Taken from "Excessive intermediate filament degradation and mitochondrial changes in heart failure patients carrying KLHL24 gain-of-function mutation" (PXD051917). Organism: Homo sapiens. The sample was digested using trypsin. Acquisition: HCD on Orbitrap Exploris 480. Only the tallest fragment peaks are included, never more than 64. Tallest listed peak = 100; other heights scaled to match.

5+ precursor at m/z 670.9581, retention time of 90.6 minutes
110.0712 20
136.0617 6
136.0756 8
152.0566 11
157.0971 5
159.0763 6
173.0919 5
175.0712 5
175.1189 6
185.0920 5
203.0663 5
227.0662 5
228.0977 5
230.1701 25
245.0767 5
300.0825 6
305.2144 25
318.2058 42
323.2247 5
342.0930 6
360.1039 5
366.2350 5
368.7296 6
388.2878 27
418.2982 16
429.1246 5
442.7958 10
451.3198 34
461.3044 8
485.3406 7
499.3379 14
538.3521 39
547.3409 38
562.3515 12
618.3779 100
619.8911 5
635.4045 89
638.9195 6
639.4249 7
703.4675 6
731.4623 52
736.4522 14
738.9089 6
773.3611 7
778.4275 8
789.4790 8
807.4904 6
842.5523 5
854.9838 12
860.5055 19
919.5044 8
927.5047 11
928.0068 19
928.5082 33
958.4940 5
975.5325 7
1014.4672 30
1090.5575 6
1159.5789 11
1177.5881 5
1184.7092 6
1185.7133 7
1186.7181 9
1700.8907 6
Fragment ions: 157.0971 -> internal-PS-28, 159.0763 -> internal-SA, 173.0919 -> internal-AT, 175.0712 -> internal-SS, 185.0920 -> internal-PS, 203.0663 -> internal-DS, 227.0662 -> internal-ED-18, 245.0767 -> internal-ED, 305.2144 -> intact tag, 318.2058 -> y3(2+), 342.0930 -> internal-EDD-18, 360.1039 -> internal-EDD, 368.7296 -> y4(2+), 418.2982 -> b1, 451.3198 -> y1, 538.3521 -> y2, 547.3409 -> b2, 562.3515 -> internal-K[TMTpro]E, 618.3779 -> b3, 635.4045 -> y3, 703.4675 -> a4, 731.4623 -> b4, 736.4522 -> y4, 778.4275 -> internal-K[TMTpro]ETD, 789.4790 -> y5-18, 807.4904 -> y5, 854.9838 -> b10(2+), 860.5055 -> b5, 919.5044 -> b11(2+), 975.5325 -> b6, 1090.5575 -> b7, 1159.5789 -> b8-18, 1177.5881 -> b8
Sequences that fit:
1. [TMTpro]-LEAIEDDSVK[TMTpro]ETDSSSASAATPSK[TMTpro] (confidence 0.99)
Modifications: a TMTpro tag on the N-terminus, a TMTpro tag on K10 and a TMTpro tag on K24; Chemical formula: C123[13C]21H239N29[15N]6O54; Calculated monoisotopic mass: 3349.7558 Da; Explained intensity: 65%; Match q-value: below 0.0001; From protein: Ubiquitin carboxyl-terminal hydrolase 14 (USP14, P54578); Protein positions: 215-238; Protein's organism: Homo sapiens; Observed mass: 3349.754 Da; Order not fixed by the main ion series: V9-K10, T12-A19